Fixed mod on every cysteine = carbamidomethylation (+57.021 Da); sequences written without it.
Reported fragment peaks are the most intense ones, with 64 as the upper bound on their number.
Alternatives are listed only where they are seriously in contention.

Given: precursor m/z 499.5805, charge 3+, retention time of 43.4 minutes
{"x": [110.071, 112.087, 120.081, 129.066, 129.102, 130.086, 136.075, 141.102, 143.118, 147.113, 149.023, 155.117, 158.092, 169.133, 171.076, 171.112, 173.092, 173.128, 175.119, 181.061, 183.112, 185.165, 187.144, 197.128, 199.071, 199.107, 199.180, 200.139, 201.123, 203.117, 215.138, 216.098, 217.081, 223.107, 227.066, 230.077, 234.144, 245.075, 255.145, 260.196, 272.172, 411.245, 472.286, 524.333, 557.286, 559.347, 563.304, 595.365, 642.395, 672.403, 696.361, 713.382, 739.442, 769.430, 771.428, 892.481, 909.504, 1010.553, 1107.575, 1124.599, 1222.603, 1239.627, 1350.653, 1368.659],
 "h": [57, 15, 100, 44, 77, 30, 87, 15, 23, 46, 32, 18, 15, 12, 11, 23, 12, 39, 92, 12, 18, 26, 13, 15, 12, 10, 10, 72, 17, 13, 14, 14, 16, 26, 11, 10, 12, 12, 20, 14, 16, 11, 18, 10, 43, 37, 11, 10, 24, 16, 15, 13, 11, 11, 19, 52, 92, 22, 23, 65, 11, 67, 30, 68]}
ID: GAEDNTPVRPPGMR
How sure: 0.99
Competing matches: none close
Mods: none | Formula: C61H101N21O21S | Precursor mass error: -0.3 ppm | Matched intensity: 37% | Backbone bonds with an ion: 8 of 13 | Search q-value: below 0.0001 | Species: Schistosoma mansoni | Order not shown by the fragments: G1-A2, P7-V8, P10-M13
Fragment assignments: y1 = 175.12; y5 = 557.29; y6 = 713.38; y8 = 909.50; y9 = 1010.55; y10 = 1124.60; y11 = 1239.63; y12 = 1368.66; b2 = 129.07; y1-NH3 = 158.09; y6-NH3 = 696.36; y8-NH3 = 892.48; y10-NH3 = 1107.58; y11-NH3 = 1222.60; y12-H2O = 1350.65; imm R-NH3 = 112.09

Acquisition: Organism of origin: Schistosoma mansoni. Experimental condition: material: male head; time: adult, 45 days after mouse infection; sex: male. Cleaved with trypsin.